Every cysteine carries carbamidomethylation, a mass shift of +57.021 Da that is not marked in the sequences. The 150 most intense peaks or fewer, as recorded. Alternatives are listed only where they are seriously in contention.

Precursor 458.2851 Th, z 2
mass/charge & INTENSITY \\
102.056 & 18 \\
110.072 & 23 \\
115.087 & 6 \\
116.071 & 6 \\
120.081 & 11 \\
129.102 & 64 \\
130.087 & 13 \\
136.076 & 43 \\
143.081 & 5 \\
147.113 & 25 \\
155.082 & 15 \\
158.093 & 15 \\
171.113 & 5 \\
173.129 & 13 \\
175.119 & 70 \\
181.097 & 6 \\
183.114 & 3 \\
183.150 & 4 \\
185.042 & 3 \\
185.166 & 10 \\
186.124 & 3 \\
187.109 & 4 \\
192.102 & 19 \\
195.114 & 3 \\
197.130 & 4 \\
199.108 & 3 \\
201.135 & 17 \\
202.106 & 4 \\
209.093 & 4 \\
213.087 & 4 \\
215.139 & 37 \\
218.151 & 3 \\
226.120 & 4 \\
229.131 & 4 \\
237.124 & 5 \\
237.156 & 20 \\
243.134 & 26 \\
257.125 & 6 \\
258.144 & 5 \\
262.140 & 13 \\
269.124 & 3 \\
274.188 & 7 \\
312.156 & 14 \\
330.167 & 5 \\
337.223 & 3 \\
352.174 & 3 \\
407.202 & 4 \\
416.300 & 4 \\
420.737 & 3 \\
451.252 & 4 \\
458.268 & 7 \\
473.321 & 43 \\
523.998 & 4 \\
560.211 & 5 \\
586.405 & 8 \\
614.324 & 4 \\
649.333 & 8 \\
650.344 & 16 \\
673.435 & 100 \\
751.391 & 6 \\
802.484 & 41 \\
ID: IESIGLKR
Certainty: 0.99
PTMs: none
Precursor mass error: +0.8 ppm
Explained intensity: 47%
Cleavages seen: 6 of 7
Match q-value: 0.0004
Neutral mass: 914.556 Da
Residues the ladder does not order: L6-K7
Annotated peaks:
| m/z | ion |
|---|---|
| 102.056 | immonium E |
| 158.093 | y(1)-NH3 |
| 171.113 | IG internal |
| 175.119 | y(1) |
| 215.139 | a(2) |
| 243.134 | b(2) |
| 258.144 | SIG internal |
| 312.156 | b(3)-H2O |
| 330.167 | b(3) |
| 337.223 | y(6)++ |
| 416.300 | y(3) |
| 473.321 | y(4) |
| 586.405 | y(5) |
| 673.435 | y(6) |
| 802.484 | y(7) |

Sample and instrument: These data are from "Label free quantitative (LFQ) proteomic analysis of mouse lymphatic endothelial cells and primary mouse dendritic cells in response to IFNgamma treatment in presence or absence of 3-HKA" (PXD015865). This one is from Mus musculus. The sample: extract: total cell lysate, 1D gel bands. Proteolysis was carried out with trypsin. What were the spectra measured on? Q Exactive.